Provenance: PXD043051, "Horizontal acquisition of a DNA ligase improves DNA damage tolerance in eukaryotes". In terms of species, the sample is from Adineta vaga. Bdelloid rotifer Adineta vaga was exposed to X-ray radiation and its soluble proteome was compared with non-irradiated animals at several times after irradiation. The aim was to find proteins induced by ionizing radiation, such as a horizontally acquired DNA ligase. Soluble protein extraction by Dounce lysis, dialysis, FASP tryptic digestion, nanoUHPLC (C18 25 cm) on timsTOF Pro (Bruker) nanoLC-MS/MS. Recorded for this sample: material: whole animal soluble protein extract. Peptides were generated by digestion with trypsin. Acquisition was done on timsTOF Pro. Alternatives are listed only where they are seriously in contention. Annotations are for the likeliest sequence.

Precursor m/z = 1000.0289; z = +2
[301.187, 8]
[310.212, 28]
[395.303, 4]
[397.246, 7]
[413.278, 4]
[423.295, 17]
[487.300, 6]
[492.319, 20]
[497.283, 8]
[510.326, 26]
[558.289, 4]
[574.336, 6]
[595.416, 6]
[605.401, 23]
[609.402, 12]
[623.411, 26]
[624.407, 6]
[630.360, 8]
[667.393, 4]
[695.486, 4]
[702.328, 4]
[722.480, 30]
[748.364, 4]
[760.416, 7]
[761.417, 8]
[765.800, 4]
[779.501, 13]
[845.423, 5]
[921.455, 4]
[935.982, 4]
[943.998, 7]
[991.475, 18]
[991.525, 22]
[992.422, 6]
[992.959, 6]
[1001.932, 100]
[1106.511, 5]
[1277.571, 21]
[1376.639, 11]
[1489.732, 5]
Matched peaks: 487.30 = y4, 574.34 = y5 +S, 760.42 = y6 +W, 991.48 = y8 +AC(cam), 1106.51 = y9 +D, 1277.57 = y11 +GN, 1376.64 = y12 +V, 1489.73 = y13 +I, 845.42 = y15++ +IS, 310.21 = b3 +IPV, 423.30 = b4 +I, 510.33 = b5 +S, 623.41 = b6 +I, 722.48 = b7 +V, 779.50 = b8 +G, 492.32 = b5-H2O, 605.40 = b6-H2O, 395.30 = a4, 595.42 = a6, 991.53 = precursor-NH3++, 397.25 = int PVIS, 413.28 = int VISI, 609.40 = int PVISIV
Peptide: IPVISIVGNDAC(cam)WSQIAR
Assignment confidence: very high, 99%
Share of listed intensity explained: 63% | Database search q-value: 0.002 | Residues the ladder does not order: I1-V3, A11-C12, Q15-R18